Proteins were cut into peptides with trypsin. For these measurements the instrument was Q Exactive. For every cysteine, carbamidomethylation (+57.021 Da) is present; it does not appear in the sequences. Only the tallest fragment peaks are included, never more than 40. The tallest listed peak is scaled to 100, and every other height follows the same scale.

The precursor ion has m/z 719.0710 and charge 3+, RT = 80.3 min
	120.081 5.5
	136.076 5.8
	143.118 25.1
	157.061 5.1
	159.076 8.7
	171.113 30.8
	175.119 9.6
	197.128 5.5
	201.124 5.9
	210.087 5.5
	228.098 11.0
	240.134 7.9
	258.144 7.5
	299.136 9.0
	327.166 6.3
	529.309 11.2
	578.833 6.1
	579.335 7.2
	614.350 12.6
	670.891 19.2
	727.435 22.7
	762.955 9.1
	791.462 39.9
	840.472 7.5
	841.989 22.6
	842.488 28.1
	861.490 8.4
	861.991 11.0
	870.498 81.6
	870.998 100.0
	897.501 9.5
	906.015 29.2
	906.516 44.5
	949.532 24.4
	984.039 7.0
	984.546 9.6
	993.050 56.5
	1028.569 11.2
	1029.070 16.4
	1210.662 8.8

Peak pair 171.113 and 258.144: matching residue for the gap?
Taking the difference yields 87.031, in agreement with serine (S), residue mass 87.032.

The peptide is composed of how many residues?
22 residues long.

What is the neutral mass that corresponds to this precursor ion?
Multiplying (m/z − 1.00728) by 3 gives a neutral mass of 2154.191 Da.

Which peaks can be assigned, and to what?
871.00 y17++ 13C
870.50 y17++
993.05 y20++
906.52 y18++ 13C
791.46 y15++
171.11 b2
906.02 y18++
842.49 y16++ 13C
143.12 a2
949.53 y19++
727.44 y13++
841.99 y16++
670.89 y12++
1029.07 y21++ 13C
614.35 y11++
529.31 y5
1028.57 y21++
861.99 y17-NH3++
175.12 y1
984.55 y20-H2O++ 13C
897.50 y18-NH3++
762.96 y14++
1210.66 y11-NH3
159.08 int. AS
861.49 y17-H2O++
240.13 b3-H2O
840.47 y8-NH3
258.14 b3
579.34 y10++ 13C
984.04 y20-H2O++
327.17 b4-H2O
578.83 y10++

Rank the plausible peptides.
VASSAGTGALLAWLTARPLGSR
Confidence: 0.99
Runners-up: nothing close

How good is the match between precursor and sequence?
m/z calculated: 719.0709. Resulting error: +0.1 ppm.

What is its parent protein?
Probable glycerophosphodiester phosphodiesterase 2 (glpQ2, O07244), residues 160 to 181.